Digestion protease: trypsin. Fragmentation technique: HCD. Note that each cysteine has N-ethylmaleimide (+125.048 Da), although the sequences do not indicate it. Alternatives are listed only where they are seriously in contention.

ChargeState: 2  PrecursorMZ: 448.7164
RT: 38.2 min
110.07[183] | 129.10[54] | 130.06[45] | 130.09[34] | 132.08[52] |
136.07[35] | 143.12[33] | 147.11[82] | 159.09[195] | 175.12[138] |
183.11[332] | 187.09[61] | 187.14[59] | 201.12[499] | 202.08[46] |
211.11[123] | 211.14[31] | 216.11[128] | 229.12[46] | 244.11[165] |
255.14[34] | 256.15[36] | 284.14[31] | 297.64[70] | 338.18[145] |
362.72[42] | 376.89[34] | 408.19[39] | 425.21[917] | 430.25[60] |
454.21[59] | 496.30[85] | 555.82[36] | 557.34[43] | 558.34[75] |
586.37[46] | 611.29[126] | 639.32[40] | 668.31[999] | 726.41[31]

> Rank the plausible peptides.
EVGWSYR
P(correct): 99%
Other possibilities: none found

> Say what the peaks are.
136.07,imm. Y
159.09,imm. W
175.12,y1
201.12,a2
211.11,b2-H2O
216.11,int(GW-CO)
229.12,b2
244.11,int(GW)
297.64,y4-NH3^2
338.18,y2
425.21,y3
454.21,b4-H2O
611.29,y4
668.31,y5

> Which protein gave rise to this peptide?
60S ribosomal protein l16 (Rt10032_c16g5625, A0A511KMK3, Rhodotorula toruloides), residues 164 to 170 (not unique: other genes encoding it, 1).

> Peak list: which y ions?
y1, y2, y3, y4 and y5.